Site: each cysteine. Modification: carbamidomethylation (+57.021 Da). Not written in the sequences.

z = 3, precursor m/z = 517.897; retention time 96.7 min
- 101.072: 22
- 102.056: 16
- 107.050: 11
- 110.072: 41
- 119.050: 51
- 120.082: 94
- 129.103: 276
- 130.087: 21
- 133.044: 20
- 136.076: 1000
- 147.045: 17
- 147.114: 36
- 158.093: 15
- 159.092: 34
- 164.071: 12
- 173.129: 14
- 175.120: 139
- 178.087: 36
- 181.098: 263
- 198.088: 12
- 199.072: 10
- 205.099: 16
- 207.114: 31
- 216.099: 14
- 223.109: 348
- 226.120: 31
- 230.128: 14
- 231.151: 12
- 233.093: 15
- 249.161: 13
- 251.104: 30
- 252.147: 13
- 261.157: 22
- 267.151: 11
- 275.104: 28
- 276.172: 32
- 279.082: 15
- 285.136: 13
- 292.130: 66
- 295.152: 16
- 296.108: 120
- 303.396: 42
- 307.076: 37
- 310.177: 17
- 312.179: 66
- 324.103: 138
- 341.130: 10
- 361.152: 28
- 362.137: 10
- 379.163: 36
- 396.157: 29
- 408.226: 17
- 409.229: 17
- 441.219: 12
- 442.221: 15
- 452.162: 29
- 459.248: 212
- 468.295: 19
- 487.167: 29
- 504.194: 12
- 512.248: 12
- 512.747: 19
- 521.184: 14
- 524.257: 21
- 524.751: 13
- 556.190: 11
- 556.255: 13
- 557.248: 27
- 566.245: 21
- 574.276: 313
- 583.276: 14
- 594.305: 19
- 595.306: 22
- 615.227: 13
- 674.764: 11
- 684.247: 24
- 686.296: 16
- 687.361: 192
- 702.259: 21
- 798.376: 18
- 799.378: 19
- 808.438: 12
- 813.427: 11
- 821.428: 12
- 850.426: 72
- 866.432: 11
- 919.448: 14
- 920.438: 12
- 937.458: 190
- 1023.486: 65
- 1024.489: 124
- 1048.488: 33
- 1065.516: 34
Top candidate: YCYQSYIDFHR (99%)
PTMs: only the fixed ones
Elemental formula: C71H94N18O20S
Share of listed intensity explained: 68%
Bonds covered: 9 of 10
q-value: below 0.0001
Neutral mass: 1550.669 Da
Stretches of unproven order: Y1-C2
Fragment ions:
  101.07 Imm-Q
  110.07 Imm-H
  120.08 Imm-F
  133.04 Imm-C(cam)
  136.08 Imm-Y
  158.09 y1-NH3
  175.12 y1
  198.09 internal QS-H2O
  216.10 internal QS
  223.11 internal SY-CO
  230.13 y3++
  233.09 internal SY-H2O
  251.10 internal SY
  285.14 internal FH
  292.13 internal YQ
  295.15 y2-NH3
  296.11 a2
  312.18 y2
  324.10 b2
  361.15 internal YQS-H2O
  379.16 internal YQS
  442.22 y3-NH3
  452.16 internal CYQ
  459.25 y3
  487.17 b3
  524.26 y8-H2O++
  524.75 y8-NH3++
  557.25 y4-NH3
  574.28 y4
  615.23 b4
  684.25 b5-H2O
  686.30 y10-NH3++
  687.36 y5
  702.26 b5
  850.43 y6
  919.45 y7-H2O
  920.44 y7-NH3
  937.46 y7
  1048.49 y8-NH3
  1065.52 y8

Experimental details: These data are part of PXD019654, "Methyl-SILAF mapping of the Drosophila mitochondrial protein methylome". Species: Drosophila melanogaster. Proteolysis was carried out with trypsin. Fragmentation technique: HCD.